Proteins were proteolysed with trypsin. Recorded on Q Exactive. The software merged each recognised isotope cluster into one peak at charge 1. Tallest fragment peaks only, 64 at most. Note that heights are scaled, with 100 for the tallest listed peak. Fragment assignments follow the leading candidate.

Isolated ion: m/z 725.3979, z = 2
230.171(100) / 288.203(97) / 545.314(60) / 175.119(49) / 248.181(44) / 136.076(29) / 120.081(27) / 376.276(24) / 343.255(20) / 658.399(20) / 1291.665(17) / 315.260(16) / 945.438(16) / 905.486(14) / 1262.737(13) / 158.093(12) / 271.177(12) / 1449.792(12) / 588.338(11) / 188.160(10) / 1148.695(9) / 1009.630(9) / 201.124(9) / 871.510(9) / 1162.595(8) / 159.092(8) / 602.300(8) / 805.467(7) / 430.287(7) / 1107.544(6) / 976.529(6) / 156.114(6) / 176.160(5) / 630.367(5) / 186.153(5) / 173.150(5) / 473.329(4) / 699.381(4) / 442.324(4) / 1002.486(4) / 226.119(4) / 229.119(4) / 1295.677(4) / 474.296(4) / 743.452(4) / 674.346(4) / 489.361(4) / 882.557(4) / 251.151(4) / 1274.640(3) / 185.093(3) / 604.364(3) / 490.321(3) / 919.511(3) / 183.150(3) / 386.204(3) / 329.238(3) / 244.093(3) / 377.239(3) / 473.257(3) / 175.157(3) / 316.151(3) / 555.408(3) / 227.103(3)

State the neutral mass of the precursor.
1448.781 Da = 2 × (m/z − 1.00728).

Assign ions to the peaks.
175.12 → y1+ +R
288.20 → y2+ +L
905.49 → y8+
1107.54 → y10+ +SD
343.26 → b1+ +(+229.16)-L
430.29 → b2+ +S
545.31 → b3+ +D
658.40 → b4+ +L
805.47 → b5+ +F
919.51 → b6+ +N
976.53 → b7+ +G
1162.60 → b9+ +AD
158.09 → y1-NH3+
271.18 → y2-NH3+
386.20 → y3-NH3+
315.26 → a1+
1449.79 → p+
201.12 → int. DL-CO
229.12 → int. DL
244.09 → int. GAD
316.15 → int. SDL
120.08 → Imm-F
230.17 → tag ion

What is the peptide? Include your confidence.
  (+229.16)-LSDLFNGADLR	99%

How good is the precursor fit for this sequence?
A theoretical m/z of 725.3986 puts the error at -1.0 ppm.

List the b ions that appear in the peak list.
b1, b2, b3, b4, b5, b6, b7 and b9.

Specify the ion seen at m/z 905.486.
It is y8+ at m/z 905.486: the last 8 residues (LFNGADLR), charge 1+.

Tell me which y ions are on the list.
y1, y2, y8 and y10.